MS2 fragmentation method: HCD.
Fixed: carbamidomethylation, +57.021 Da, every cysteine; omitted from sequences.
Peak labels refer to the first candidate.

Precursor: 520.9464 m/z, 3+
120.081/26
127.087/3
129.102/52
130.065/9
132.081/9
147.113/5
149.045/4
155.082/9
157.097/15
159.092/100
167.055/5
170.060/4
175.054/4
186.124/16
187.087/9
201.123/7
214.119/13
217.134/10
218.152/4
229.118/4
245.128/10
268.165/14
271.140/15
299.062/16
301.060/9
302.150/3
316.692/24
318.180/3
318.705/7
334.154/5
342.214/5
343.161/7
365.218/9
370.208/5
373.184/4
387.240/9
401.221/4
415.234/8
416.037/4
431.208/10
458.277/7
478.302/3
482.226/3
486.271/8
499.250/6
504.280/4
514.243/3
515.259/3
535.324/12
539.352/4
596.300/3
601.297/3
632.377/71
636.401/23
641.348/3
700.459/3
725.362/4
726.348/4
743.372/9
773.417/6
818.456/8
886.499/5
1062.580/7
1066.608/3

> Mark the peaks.
y1 (147.113), y2 (218.152), y3 (365.218), y4 (478.302), y5 (535.324), y5++ (268.165), y6 (632.377), y6++ (316.692), y7 (818.456), y9 (1062.580), b2 (157.097), b3 (271.140), b4 (370.208), b5 (499.250), b6 (596.300), b7 (743.372), y2-NH3 (201.123), y7-NH3++ (401.221), b5-NH3 (482.226), b7-H2O (725.362), b7-NH3 (726.348), a2 (129.102), a4 (342.214), internal PG-CO (127.087), internal PG (155.082), internal VN-CO (186.124), internal VN (214.119), internal PF-CO (217.134), internal VE (229.118), internal PF (245.128), internal GLF (318.180), internal FW (334.154), internal NVE (343.161), internal PGLF (415.234), internal PFW (431.208), internal PGLFA (486.271), immonium F (120.081), immonium W (159.092)

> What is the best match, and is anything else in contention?
GVNVEPFWPGLFAK (secure)

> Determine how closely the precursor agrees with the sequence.
The error is +2.4 ppm, given a calculated m/z of 520.9452.

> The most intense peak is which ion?
At m/z 159.092: immonium W, corresponding to the immonium ion of tryptophan.

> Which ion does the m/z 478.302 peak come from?
The ion at m/z 478.302 is y4, corresponding to the last 4 residues (LFAK), charge 1+.

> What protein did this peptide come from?
Large ribosomal subunit protein P1 (RPLP1, P05386), residues 36 to 49.